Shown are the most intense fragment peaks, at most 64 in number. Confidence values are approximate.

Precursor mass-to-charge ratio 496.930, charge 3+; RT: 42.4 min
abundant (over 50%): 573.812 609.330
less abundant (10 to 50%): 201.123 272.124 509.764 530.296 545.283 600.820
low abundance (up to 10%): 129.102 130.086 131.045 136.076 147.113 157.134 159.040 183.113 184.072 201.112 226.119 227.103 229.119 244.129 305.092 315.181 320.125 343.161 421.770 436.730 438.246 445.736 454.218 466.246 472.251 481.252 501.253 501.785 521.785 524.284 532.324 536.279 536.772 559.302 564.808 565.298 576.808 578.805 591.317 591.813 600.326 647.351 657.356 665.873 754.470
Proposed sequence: (+43.01)-DIASGC(+57.02)AALRRQK (good, 85%)
Elemental formula: C59H105N23O20S; Calculated mass: 1487.7627 Da; Explained intensity: 70%; Backbone bonds with an ion: 7 of 12; Species: Trichoplusia ni; Precursor neutral mass: 1487.768 Da
Annotated peaks: y1-H2O 129.102, y1-NH3 130.086, a1 131.045, y1 147.113, b1 159.040, a2 244.129, b2 272.124, internal-SGC(+57.02) 305.092, b3 343.161, y7 2+ 421.770, y8 2+ 501.785, y9-NH3 2+ 521.785, y9 2+ 530.296, y10-H2O 2+ 564.808, y10-NH3 2+ 565.298, y10 2+ 573.812, y11-H2O 2+ 600.326, y11-NH3 2+ 600.820, y11 2+ 609.330, y12-NH3 2+ 657.356, y12 2+ 665.873, y6-NH3 754.470

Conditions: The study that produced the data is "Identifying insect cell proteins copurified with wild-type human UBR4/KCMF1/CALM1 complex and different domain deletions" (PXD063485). The sample was sourced from Trichoplusia ni. Sample details: strain: High Five cells; material: purified recombinant human UBR4/KCMF1/CALM1 complex with copurified insect proteins; extract: HisTrap affinity and size-exclusion purification. Proteins were digested with trypsin. Run on Orbitrap Exploris 480, fragmented with HCD.